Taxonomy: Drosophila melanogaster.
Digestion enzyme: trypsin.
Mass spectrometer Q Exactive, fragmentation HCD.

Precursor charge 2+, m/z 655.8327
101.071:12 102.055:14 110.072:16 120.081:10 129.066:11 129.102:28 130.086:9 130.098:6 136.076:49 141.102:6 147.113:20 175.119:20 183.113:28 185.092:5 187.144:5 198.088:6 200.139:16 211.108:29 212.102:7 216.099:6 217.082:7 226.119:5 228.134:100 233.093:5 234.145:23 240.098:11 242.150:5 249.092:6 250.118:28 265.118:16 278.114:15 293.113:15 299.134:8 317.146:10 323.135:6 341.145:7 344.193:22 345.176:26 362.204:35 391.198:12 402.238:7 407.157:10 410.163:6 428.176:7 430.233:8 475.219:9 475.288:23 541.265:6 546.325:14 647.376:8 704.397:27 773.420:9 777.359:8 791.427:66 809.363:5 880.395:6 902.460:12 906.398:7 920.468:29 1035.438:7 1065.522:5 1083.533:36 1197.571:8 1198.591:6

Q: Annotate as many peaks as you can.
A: 147.11 -> y1+, 234.15 -> y2+, 362.20 -> y3+, 475.29 -> y4+, 546.33 -> y5+, 647.38 -> y6+, 704.40 -> y7+, 791.43 -> y8+, 920.47 -> y9+, 1083.53 -> y10+, 1197.57 -> y11+, 228.13 -> b2+, 391.20 -> b3+, 129.10 -> y1-H2O+, 130.09 -> y1-NH3+, 344.19 -> y3-H2O+, 345.18 -> y3-NH3+, 773.42 -> y8-H2O+, 902.46 -> y9-H2O+, 1065.52 -> y10-H2O+, 211.11 -> b2-NH3+, 200.14 -> a2+, 198.09 -> internal QS-H2O, 216.10 -> internal QS, 217.08 -> internal ES, 242.15 -> internal IQ, 250.12 -> internal NY-CO, 265.12 -> internal YE-CO, 278.11 -> internal NY, 293.11 -> internal YE, 317.15 -> internal SGTA, 407.16 -> internal NYE, 101.07 -> imm Q, 102.06 -> imm E, 136.08 -> imm Y

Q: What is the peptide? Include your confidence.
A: INYESGTAIQSK
Reliability: 99%

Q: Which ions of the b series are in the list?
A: b2 and b3.